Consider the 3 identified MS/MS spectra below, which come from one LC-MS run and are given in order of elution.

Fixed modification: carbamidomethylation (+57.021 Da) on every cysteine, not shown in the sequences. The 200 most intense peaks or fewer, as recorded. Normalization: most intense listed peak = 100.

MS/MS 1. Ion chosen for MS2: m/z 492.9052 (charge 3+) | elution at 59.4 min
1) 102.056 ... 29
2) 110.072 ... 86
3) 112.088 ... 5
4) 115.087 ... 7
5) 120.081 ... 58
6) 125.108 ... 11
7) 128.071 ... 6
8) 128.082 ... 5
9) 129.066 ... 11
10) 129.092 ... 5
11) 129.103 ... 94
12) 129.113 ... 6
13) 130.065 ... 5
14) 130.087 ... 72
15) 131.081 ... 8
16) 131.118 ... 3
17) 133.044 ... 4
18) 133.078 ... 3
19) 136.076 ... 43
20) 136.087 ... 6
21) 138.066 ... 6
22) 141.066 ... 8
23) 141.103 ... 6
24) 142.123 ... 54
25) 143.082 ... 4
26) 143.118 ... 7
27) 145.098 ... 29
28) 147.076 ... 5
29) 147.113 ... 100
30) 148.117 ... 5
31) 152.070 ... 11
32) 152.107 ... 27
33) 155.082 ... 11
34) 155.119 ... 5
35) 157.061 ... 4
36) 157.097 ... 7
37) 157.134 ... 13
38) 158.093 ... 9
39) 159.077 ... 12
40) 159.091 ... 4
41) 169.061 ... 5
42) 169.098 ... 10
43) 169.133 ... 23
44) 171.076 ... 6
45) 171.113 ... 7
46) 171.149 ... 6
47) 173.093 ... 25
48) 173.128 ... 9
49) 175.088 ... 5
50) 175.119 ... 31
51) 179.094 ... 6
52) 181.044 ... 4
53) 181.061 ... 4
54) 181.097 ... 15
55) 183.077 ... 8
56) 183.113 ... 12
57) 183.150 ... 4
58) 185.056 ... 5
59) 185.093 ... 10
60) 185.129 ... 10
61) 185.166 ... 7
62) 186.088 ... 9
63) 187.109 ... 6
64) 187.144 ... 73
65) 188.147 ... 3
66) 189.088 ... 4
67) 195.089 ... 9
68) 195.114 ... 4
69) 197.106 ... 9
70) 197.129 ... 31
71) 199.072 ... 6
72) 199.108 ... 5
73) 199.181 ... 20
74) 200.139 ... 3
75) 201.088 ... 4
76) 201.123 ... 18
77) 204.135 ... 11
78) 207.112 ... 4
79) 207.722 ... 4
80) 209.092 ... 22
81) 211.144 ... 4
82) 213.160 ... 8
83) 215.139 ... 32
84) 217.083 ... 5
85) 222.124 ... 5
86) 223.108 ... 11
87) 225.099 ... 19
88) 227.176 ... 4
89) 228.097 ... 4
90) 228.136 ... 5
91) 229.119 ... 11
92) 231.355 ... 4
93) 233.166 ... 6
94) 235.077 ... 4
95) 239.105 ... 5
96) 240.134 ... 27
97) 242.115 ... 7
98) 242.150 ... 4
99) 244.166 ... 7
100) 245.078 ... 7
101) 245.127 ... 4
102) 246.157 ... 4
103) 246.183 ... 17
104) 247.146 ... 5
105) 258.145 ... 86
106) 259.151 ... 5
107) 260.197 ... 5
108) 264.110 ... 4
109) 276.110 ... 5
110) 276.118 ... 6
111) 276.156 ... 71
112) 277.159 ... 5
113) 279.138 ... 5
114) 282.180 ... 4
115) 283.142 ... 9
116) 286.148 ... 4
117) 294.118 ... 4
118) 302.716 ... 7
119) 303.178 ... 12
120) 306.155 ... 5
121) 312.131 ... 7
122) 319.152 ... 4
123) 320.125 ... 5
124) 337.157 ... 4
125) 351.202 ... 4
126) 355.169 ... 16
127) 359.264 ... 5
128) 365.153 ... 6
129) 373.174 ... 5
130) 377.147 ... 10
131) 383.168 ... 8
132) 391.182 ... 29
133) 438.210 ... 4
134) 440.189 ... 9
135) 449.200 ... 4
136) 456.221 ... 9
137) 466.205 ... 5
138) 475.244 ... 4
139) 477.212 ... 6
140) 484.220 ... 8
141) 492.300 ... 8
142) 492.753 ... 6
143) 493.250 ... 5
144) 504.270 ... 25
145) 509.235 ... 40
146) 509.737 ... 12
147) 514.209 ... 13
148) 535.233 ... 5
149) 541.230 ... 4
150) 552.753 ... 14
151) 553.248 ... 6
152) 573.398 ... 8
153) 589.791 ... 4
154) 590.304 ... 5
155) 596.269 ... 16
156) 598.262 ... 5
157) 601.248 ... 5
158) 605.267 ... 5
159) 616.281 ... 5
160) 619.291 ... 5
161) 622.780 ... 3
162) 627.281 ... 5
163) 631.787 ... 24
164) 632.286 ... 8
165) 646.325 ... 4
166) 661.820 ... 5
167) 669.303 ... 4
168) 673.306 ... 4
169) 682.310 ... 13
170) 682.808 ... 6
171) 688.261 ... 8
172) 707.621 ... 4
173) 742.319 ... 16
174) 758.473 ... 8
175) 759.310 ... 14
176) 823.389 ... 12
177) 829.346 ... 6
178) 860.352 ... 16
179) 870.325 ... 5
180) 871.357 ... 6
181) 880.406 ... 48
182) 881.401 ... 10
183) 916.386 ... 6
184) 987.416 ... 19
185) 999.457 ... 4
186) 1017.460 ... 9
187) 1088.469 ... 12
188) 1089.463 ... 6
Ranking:
  LTASSHGGFDIDEK | 0.99
Monoisotopic mass: 1475.6892 Da | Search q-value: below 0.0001
Annotated peaks:
| m/z | ion |
|---|---|
| 147.113 | y1 |
| 129.103 | y1-H2O |
| 258.145 | y2-H2O |
| 110.072 | imm H |
| 187.144 | a2 |
| 130.087 | y1-NH3 |
| 276.156 | y2 |
| 120.081 | imm F |
| 880.406 | y8 |
| 509.235 | y9^2 |
| 215.139 | b2 |
| 197.129 | b2-H2O |
| 145.098 | internal TA-CO |
| 391.182 | y3 |
| 102.056 | imm E |
| 504.270 | y4 |
| 173.093 | internal TA |
| 631.787 | y12^2 |
| 225.099 | internal SH |
| 201.123 | internal DI-CO |
| 596.269 | y11^2 |
| 552.753 | y10^2 |
| 682.310 | y13^2 |
| 823.389 | y7 |
| 159.077 | internal AS |
| 509.737 | y9^2 iso1 |
| 155.082 | internal TA-H2O |
| 229.119 | internal DI |
| 881.401 | y8 iso1 |
| 377.147 | internal GGFD |
| 195.089 | internal HG |
| 1017.460 | y9 |
| 383.168 | internal ASSH |
| 131.081 | internal AS-CO |
| 141.066 | internal AS-H2O |
| 632.286 | y12^2 iso1 |
| 245.078 | internal DE |
| 312.131 | internal SSH |
| 682.808 | y13^2 iso1 |
| 217.083 | internal DE-CO |
| 373.174 | y3-H2O |
| 148.117 | y1 iso1 |
| 619.291 | y5 |
| 320.125 | internal GFD |
| 259.151 | y2-H2O iso1 |
| 277.159 | y2 iso1 |
| 673.306 | y13-H2O^2 |
| 294.118 | internal SSH-H2O |
| 999.457 | y9-H2O |
| 622.780 | y12-H2O^2 |
| 188.147 | a2 iso1 |

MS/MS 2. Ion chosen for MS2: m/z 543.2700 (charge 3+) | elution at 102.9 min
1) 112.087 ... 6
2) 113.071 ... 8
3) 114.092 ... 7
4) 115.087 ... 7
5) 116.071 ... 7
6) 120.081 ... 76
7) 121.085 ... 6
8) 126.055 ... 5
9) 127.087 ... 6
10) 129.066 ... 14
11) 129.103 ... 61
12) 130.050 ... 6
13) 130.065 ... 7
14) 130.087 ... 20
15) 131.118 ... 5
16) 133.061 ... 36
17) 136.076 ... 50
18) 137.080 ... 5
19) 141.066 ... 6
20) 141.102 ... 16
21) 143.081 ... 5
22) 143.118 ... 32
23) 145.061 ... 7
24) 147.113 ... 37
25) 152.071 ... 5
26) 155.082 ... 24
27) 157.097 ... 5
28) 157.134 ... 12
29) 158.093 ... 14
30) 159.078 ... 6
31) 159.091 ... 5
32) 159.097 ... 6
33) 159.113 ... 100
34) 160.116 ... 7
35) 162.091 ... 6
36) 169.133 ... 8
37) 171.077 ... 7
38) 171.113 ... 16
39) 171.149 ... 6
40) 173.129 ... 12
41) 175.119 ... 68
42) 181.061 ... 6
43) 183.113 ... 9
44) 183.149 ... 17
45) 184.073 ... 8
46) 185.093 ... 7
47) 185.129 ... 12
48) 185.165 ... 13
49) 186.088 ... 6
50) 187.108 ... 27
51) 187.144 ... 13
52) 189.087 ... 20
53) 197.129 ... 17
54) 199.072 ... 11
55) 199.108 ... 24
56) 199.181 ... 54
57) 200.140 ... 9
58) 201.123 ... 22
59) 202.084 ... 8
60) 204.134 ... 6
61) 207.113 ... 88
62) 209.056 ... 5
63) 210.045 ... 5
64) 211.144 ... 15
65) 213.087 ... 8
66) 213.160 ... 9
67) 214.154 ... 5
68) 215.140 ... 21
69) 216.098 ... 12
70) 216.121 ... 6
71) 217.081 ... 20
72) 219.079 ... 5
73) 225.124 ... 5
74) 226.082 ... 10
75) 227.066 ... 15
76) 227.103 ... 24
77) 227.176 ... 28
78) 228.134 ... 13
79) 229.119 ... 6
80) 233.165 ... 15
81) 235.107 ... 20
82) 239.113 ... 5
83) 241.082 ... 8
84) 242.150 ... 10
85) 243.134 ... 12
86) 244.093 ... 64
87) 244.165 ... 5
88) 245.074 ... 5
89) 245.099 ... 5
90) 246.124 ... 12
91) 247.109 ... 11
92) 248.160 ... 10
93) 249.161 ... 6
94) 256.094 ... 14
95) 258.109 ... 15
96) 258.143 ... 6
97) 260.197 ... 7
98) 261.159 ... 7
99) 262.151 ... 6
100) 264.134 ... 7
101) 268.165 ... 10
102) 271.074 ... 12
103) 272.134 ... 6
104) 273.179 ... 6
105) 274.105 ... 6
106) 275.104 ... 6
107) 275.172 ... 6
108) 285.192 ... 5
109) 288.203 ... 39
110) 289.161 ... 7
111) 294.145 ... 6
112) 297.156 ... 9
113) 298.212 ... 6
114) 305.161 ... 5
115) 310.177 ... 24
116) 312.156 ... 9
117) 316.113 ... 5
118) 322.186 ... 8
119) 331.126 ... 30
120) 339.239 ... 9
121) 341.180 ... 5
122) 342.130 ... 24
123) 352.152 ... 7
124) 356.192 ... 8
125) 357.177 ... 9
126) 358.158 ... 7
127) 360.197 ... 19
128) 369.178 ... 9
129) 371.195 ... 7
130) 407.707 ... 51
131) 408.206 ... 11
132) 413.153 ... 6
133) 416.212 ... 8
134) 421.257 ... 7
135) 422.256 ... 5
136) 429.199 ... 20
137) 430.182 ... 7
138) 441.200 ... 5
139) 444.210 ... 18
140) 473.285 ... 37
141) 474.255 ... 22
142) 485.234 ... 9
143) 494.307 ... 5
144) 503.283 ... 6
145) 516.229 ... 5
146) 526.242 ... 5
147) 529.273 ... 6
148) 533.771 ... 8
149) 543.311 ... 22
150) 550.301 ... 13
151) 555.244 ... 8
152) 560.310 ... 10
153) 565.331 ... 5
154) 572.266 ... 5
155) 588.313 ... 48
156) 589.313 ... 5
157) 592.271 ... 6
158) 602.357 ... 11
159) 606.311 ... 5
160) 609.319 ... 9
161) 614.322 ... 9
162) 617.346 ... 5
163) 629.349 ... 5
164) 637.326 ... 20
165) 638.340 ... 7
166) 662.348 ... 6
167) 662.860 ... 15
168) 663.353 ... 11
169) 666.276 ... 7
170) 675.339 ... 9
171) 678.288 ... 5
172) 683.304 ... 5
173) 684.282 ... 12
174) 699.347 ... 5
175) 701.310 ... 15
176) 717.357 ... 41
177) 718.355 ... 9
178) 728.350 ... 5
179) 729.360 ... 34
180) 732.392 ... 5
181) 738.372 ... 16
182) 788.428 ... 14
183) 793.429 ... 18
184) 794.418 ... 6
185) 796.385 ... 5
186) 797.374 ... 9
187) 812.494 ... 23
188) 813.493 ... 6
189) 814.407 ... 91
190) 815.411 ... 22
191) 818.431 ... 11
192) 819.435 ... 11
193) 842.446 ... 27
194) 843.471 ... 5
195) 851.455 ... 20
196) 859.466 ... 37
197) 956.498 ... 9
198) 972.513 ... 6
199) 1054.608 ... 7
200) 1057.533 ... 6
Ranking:
  SENLQEIPEDIANR | 0.99
Monoisotopic mass: 1626.7849 Da | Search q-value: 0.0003
Annotated peaks:
| m/z | ion |
|---|---|
| 814.407 | b7 |
| 175.119 | y1 |
| 407.707 | y7^2 |
| 588.313 | y5 |
| 717.357 | y6 |
| 473.285 | y4 |
| 331.126 | b3 |
| 342.130 | internal PED |
| 815.411 | b7 iso1 |
| 429.199 | internal EDIA |
| 189.087 | a2 |
| 217.081 | b2 |
| 360.197 | y3 |
| 444.210 | b4 |
| 701.310 | b6 |
| 158.093 | y1-NH3 |
| 684.282 | b6-NH3 |
| 408.206 | y7^2 iso1 |
| 199.072 | b2-H2O |
| 357.177 | internal ENL |
| 797.374 | b7-NH3 |
| 485.234 | internal ENLQ |
| 718.355 | y6 iso1 |
| 416.212 | a4 |
| 555.244 | b5-NH3 |
| 356.192 | internal NLQ |
| 371.195 | internal LQE |
| 289.161 | y2 |
| 112.087 | imm R-NH3 |
| 272.134 | y2-NH3 |
| 699.347 | y6-H2O |
| 683.304 | b6-H2O |
| 572.266 | b5 |
| 589.313 | y5 iso1 |
| 796.385 | b7-H2O |

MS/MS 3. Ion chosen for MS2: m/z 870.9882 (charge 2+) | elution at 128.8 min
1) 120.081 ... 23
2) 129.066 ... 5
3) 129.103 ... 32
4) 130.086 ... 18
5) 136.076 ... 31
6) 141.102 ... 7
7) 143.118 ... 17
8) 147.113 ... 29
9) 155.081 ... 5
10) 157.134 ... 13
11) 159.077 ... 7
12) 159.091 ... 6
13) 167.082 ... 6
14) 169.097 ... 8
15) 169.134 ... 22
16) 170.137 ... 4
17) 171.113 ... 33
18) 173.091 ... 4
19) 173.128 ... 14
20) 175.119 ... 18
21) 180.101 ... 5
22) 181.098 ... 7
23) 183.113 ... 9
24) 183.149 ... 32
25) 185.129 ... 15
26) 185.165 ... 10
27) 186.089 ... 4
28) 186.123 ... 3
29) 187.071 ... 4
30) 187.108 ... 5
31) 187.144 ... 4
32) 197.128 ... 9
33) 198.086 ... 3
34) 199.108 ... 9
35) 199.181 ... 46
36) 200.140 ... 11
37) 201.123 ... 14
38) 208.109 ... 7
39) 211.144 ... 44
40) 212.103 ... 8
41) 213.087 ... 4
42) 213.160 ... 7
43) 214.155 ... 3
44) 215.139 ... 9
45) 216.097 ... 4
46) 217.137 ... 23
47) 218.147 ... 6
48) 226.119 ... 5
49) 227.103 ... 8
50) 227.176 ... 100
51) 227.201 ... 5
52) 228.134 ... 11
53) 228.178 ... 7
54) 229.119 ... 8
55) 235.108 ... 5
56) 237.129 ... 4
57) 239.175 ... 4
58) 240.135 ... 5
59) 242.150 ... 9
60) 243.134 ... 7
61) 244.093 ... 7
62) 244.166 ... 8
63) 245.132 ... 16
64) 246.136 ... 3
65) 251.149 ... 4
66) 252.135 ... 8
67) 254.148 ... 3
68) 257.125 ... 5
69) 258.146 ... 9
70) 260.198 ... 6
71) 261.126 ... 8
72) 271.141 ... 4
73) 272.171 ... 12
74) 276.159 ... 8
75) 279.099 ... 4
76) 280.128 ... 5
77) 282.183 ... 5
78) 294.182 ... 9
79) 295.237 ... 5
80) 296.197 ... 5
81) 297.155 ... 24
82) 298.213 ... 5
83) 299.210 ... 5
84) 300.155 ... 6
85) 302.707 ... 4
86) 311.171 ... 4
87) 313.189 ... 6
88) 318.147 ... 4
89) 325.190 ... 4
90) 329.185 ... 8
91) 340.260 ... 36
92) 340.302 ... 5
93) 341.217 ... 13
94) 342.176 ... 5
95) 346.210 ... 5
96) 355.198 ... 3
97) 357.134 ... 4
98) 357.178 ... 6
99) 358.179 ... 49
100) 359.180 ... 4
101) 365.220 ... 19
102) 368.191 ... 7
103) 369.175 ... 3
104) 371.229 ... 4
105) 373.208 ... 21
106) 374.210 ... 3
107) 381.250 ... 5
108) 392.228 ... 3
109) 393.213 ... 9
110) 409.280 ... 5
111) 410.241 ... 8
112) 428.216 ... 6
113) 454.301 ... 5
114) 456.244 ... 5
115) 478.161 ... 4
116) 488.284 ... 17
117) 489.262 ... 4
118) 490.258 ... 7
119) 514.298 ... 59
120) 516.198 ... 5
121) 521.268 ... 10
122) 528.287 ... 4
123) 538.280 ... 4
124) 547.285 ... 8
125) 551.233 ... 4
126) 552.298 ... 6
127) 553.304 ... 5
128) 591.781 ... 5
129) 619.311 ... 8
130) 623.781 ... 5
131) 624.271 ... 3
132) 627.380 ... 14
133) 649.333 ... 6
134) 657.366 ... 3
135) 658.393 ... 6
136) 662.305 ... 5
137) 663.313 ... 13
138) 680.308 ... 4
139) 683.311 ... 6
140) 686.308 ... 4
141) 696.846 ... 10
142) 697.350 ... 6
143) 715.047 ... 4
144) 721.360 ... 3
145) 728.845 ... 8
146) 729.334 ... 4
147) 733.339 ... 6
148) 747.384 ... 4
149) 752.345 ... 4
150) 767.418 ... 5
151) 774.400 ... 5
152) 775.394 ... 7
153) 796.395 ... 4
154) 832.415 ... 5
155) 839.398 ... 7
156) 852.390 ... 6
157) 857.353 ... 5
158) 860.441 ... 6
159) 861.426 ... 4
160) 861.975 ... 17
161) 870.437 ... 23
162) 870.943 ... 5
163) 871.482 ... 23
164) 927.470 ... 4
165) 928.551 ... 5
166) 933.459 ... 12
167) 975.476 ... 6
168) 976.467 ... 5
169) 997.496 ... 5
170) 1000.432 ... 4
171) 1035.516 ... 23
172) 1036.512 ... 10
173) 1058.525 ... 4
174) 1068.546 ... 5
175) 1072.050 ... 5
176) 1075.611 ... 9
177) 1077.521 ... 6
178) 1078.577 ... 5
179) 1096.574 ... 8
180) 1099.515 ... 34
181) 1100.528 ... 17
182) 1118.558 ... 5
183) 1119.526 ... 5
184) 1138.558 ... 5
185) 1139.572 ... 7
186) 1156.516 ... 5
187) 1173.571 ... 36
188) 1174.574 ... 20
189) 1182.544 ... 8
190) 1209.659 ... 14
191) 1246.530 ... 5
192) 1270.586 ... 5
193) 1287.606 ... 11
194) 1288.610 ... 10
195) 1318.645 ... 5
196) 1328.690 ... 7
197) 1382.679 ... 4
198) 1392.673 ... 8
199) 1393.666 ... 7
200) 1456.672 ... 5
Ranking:
  QPALQQFTTVLPAQAK | 0.90
Monoisotopic mass: 1739.9570 Da | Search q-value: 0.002
Annotated peaks:
| m/z | ion |
|---|---|
| 514.298 | y5 |
| 129.103 | y1-H2O |
| 147.113 | y1 |
| 297.155 | b3 |
| 120.081 | imm F |
| 130.086 | y1-NH3 |
| 861.975 | prec-H2O^2 |
| 1209.659 | b11-H2O |
| 201.123 | y2-NH3 |
| 627.380 | y6 |
| 200.140 | y2-H2O |
| 521.268 | b5-NH3 |
| 393.213 | b4-NH3 |
| 1075.611 | y10 |
| 410.241 | b4 |
| 329.185 | y3-NH3 |
| 1096.574 | b10-H2O |
| 208.109 | b2-H2O |
| 218.147 | y2 |
| 649.333 | b6-NH3 |
| 928.551 | y9 |
| 997.496 | b9-H2O |
| 280.128 | b3-NH3 |
| 346.210 | y3 |
| 226.119 | b2 |
| 796.395 | b7-NH3 |
| 657.366 | y12-H2O^2 |
| 392.228 | b4-H2O |

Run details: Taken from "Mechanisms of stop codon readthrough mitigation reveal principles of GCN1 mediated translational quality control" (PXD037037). The study covers Caenorhabditis elegans and Homo sapiens. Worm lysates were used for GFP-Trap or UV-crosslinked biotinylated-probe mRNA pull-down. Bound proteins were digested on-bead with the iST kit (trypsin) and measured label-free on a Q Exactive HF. The peptides come from proteins digested with trypsin. Spectra were acquired by HCD fragmentation; the instrument was Q Exactive HF.